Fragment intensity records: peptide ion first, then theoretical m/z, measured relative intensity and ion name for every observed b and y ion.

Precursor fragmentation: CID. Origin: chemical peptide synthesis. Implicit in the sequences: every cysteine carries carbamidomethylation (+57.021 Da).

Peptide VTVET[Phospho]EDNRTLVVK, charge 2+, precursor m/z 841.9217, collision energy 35
> 246.18 | 0.220 "y(2)"
> 300.19 | 0.070 "b(3)"
> 345.25 | 0.350 "y(3)"
> 415.27 | 0.030 "y(7)²⁺"
> 429.23 | 0.350 "b(4)"
> 458.33 | 0.160 "y(4)"
> 472.78 | 0.030 "y(8)²⁺"
> 537.30 | 0.170 "y(9)²⁺"
> 559.38 | 0.210 "y(5)"
> 562.73 | 0.150 "b(9)²⁺"
> 610.25 | 0.090 "b(5)"
> 613.26 | 0.510 "b(10)²⁺"
> 627.81 | 0.070 "y(10)²⁺"
> 669.80 | 0.220 "b(11)²⁺"
> 715.48 | 0.180 "y(6)"
> 719.33 | 0.630 "b(12)²⁺"
> 739.29 | 0.310 "b(6)"
> 741.86 | 0.410 "y(12)²⁺"
> 768.87 | 0.120 "b(13)²⁺"
> 792.39 | 0.650 "y(13)²⁺"
> 829.53 | 1.000 "y(7)"
> 854.32 | 0.160 "b(7)"
> 944.55 | 0.540 "y(8)"
> 968.36 | 0.040 "b(8)"
> 1073.59 | 0.980 "y(9)"
> 1124.46 | 0.210 "b(9)"
> 1225.51 | 0.110 "b(10)"
> 1254.61 | 0.080 "y(10)"
> 1338.59 | 0.400 "b(11)"
> 1383.65 | 0.030 "y(11)"
> 1437.66 | 0.870 "b(12)"
> 1482.72 | 0.020 "y(12)"
> 1536.73 | 0.450 "b(13)"

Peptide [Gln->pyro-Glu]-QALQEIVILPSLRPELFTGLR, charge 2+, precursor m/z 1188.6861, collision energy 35
> 345.22 | 0.010 "y(3)"
> 424.22 | 0.130 "b(4)"
> 446.27 | 0.050 "y(4)"
> 553.26 | 0.990 "b(5)"
> 593.34 | 0.050 "y(5)"
> 601.36 | 0.030 "y(10)²⁺"
> 644.87 | 0.020 "y(11)²⁺"
> 666.35 | 0.540 "b(6)"
> 693.40 | 0.210 "y(12)²⁺"
> 706.42 | 0.490 "y(6)"
> 722.93 | 0.020 "b(13)²⁺"
> 749.94 | 0.170 "y(13)²⁺"
> 765.41 | 0.380 "b(7)"
> 771.46 | 0.020 "b(14)²⁺"
> 806.48 | 0.110 "y(14)²⁺"
> 835.47 | 0.050 "y(7)"
> 856.02 | 0.140 "y(15)²⁺"
> 878.50 | 0.100 "b(8)"
> 892.52 | 0.030 "b(16)²⁺"
> 912.56 | 1.000 "y(16)²⁺"
> 932.52 | 0.520 "y(8)"
> 977.08 | 0.070 "y(17)²⁺"
> 991.58 | 0.040 "b(9)"
> 1016.58 | 0.030 "b(18)²⁺"
> 1041.11 | 0.060 "y(18)²⁺"
> 1045.09 | 0.050 "b(19)²⁺"
> 1088.64 | 0.060 "b(10)"
> 1097.65 | 0.160 "y(19)²⁺"
> 1101.63 | 0.040 "b(20)²⁺"
> 1133.17 | 0.070 "y(20)²⁺"
> 1175.67 | 0.020 "b(11)"
> 1201.71 | 0.020 "y(10)"
> 1288.75 | 0.030 "b(12)"
> 1385.79 | 0.160 "y(12)"
> 1444.85 | 0.220 "b(13)"
> 1498.87 | 0.080 "y(13)"
> 1541.91 | 0.030 "b(14)"
> 1611.96 | 0.040 "y(14)"
> 1670.95 | 0.360 "b(15)"
> 1711.03 | 0.050 "y(15)"
> 1784.03 | 0.040 "b(16)"
> 1824.11 | 0.010 "y(16)"
> 1931.10 | 0.040 "b(17)"

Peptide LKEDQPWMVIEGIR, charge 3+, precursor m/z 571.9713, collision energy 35
> 173.12 | 0.062 "y(3)²⁺"
> 175.12 | 0.062 "y(1)"
> 186.12 | 0.021 "b(3)²⁺"
> 242.19 | 0.062 "b(2)"
> 243.63 | 0.062 "b(4)²⁺"
> 288.20 | 0.062 "y(2)"
> 294.18 | 0.146 "y(5)²⁺"
> 343.71 | 0.188 "y(6)²⁺"
> 345.22 | 0.646 "y(3)"
> 356.19 | 0.062 "b(6)²⁺"
> 371.23 | 0.042 "b(3)"
> 409.23 | 0.188 "y(7)²⁺"
> 449.23 | 0.250 "b(7)²⁺"
> 474.27 | 0.896 "y(4)"
> 486.26 | 0.146 "b(4)"
> 502.27 | 0.104 "y(8)²⁺"
> 514.75 | 0.667 "b(8)²⁺"
> 550.80 | 0.562 "y(9)²⁺"
> 564.28 | 1.000 "b(9)²⁺"
> 587.35 | 0.854 "y(5)"
> 614.31 | 0.292 "b(5)"
> 620.82 | 0.292 "b(10)²⁺"
> 672.34 | 0.104 "y(11)²⁺"
> 685.34 | 0.667 "b(11)²⁺"
> 686.42 | 0.729 "y(6)"
> 713.86 | 0.104 "b(12)²⁺"
> 736.86 | 0.062 "y(12)²⁺"
> 770.40 | 0.104 "b(13)²⁺"
> 800.91 | 0.146 "y(13)²⁺"
> 817.46 | 0.250 "y(7)"
> 897.45 | 0.104 "b(7)"
> 1028.49 | 0.146 "b(8)"
> 1127.56 | 0.146 "b(9)"

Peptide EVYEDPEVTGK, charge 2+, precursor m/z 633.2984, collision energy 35
> 204.13 | 0.070 "y(2)"
> 229.12 | 0.070 "b(2)"
> 305.18 | 0.540 "y(3)"
> 373.19 | 0.030 "y(7)²⁺"
> 392.18 | 0.030 "b(3)"
> 404.25 | 0.290 "y(4)"
> 437.71 | 0.030 "y(8)²⁺"
> 519.24 | 0.870 "y(9)²⁺"
> 521.22 | 0.090 "b(4)"
> 533.29 | 0.050 "y(5)"
> 568.78 | 0.030 "y(10)²⁺"
> 733.30 | 0.020 "b(6)"
> 745.37 | 1.000 "y(7)"
> 862.35 | 0.020 "b(7)"
> 874.42 | 0.450 "y(8)"
> 961.41 | 0.120 "b(8)"
> 1037.48 | 0.660 "y(9)"
> 1062.46 | 0.040 "b(9)"
> 1119.48 | 0.010 "b(10)"

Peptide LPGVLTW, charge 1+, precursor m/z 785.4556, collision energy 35
> 268.17 | 0.054 "b(3)"
> 306.14 | 0.108 "y(2)"
> 367.23 | 1.000 "b(4)"
> 419.23 | 0.086 "y(3)"
> 480.32 | 0.968 "b(5)"
> 518.30 | 0.075 "y(4)"
> 575.32 | 0.032 "y(5)"
> 581.37 | 0.613 "b(6)"
> 672.37 | 0.624 "y(6)"

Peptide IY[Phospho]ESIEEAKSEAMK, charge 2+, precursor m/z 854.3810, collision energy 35
> 278.15 | 0.070 "y(2)"
> 349.19 | 0.160 "y(3)"
> 357.12 | 0.380 "b(2)"
> 478.23 | 0.100 "y(4)"
> 486.16 | 0.390 "b(3)"
> 565.27 | 0.400 "y(5)"
> 568.29 | 0.020 "y(10)²⁺"
> 573.20 | 0.250 "b(4)"
> 611.80 | 0.360 "y(11)²⁺"
> 615.77 | 0.020 "b(10)²⁺"
> 676.32 | 0.290 "y(12)²⁺"
> 680.29 | 0.010 "b(11)²⁺"
> 686.28 | 0.120 "b(5)"
> 693.36 | 0.330 "y(6)"
> 715.81 | 0.050 "b(12)²⁺"
> 764.40 | 0.530 "y(7)"
> 797.84 | 0.310 "y(13)²⁺"
> 815.32 | 0.140 "b(6)"
> 893.44 | 0.450 "y(8)"
> 944.36 | 0.080 "b(7)"
> 1015.40 | 0.130 "b(8)"
> 1022.48 | 1.000 "y(9)"
> 1135.57 | 0.220 "y(10)"
> 1143.50 | 0.060 "b(9)"
> 1222.60 | 0.400 "y(11)"
> 1230.53 | 0.030 "b(10)"
> 1351.64 | 0.210 "y(12)"
> 1359.57 | 0.090 "b(11)"
> 1430.61 | 0.090 "b(12)"
> 1561.65 | 0.120 "b(13)"

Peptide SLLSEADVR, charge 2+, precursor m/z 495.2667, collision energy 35
> 175.12 | 0.020 "y(1)"
> 201.12 | 0.510 "b(2)"
> 274.19 | 0.210 "y(2)"
> 314.21 | 0.310 "b(3)"
> 389.21 | 0.150 "y(3)"
> 395.21 | 0.490 "y(7)²⁺"
> 401.24 | 0.110 "b(4)"
> 451.75 | 0.080 "y(8)²⁺"
> 460.25 | 0.310 "y(4)"
> 530.28 | 0.130 "b(5)"
> 589.29 | 0.210 "y(5)"
> 601.32 | 0.070 "b(6)"
> 676.33 | 0.870 "y(6)"
> 716.35 | 0.110 "b(7)"
> 789.41 | 1.000 "y(7)"
> 815.41 | 0.030 "b(8)"

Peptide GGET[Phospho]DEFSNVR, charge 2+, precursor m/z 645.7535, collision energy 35
> 244.09 | 0.060 "b(3)"
> 274.19 | 0.130 "y(2)"
> 311.67 | 0.020 "y(5)²⁺"
> 388.23 | 0.210 "y(3)"
> 425.11 | 0.050 "b(4)"
> 433.70 | 0.020 "y(7)²⁺"
> 475.26 | 0.780 "y(4)"
> 524.21 | 0.020 "y(8)²⁺"
> 540.13 | 0.300 "b(5)"
> 588.73 | 0.350 "y(9)²⁺"
> 617.24 | 0.160 "y(10)²⁺"
> 622.33 | 1.000 "y(5)"
> 669.18 | 0.130 "b(6)"
> 751.37 | 0.380 "y(6)"
> 816.24 | 0.160 "b(7)"
> 866.40 | 0.200 "y(7)"
> 903.28 | 0.040 "b(8)"
> 1017.32 | 0.030 "b(9)"
> 1047.41 | 0.060 "y(8)"
> 1116.39 | 0.070 "b(10)"

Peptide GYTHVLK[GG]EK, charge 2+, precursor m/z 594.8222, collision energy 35
> 221.09 | 0.050 "b(2)"
> 276.16 | 0.070 "y(2)"
> 322.14 | 0.060 "b(3)"
> 434.26 | 0.710 "y(6)²⁺"
> 457.25 | 0.020 "b(7)²⁺"
> 459.20 | 0.160 "b(4)"
> 484.78 | 0.810 "y(7)²⁺"
> 518.29 | 0.360 "y(3)"
> 521.77 | 0.040 "b(8)²⁺"
> 558.27 | 0.570 "b(5)"
> 566.31 | 0.200 "y(8)²⁺"
> 631.38 | 1.000 "y(4)"
> 671.35 | 0.230 "b(6)"
> 730.45 | 0.650 "y(5)"
> 867.50 | 0.320 "y(6)"
> 913.49 | 0.150 "b(7)"
> 968.55 | 0.110 "y(7)"
> 1042.53 | 0.190 "b(8)"

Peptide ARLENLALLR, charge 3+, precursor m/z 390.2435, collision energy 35
> 175.12 | 0.088 "y(1)"
> 201.15 | 0.088 "y(3)²⁺"
> 228.15 | 0.088 "b(2)"
> 236.67 | 0.158 "y(4)²⁺"
> 288.20 | 0.316 "y(2)"
> 293.21 | 0.088 "y(5)²⁺"
> 341.23 | 0.088 "b(3)"
> 349.20 | 0.631 "b(6)²⁺"
> 350.23 | 0.333 "y(6)²⁺"
> 384.72 | 0.105 "b(7)²⁺"
> 401.29 | 1.000 "y(3)"
> 441.26 | 0.140 "b(8)²⁺"
> 470.27 | 0.298 "b(4)"
> 471.29 | 0.158 "y(8)²⁺"
> 472.32 | 0.790 "y(4)"
> 497.81 | 0.053 "b(9)²⁺"
> 549.34 | 0.053 "y(9)²⁺"
> 584.32 | 0.140 "b(5)"
> 585.41 | 0.053 "y(5)"
> 697.40 | 0.193 "b(6)"
> 768.44 | 0.053 "b(7)"

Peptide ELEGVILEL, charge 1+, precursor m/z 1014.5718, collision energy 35
> 372.18 | 0.020 "b(3)"
> 487.31 | 0.050 "y(4)"
> 528.27 | 0.160 "b(5)"
> 641.35 | 0.430 "b(6)"
> 643.40 | 0.020 "y(6)"
> 754.43 | 0.520 "b(7)"
> 772.45 | 0.050 "y(7)"
> 883.48 | 1.000 "b(8)"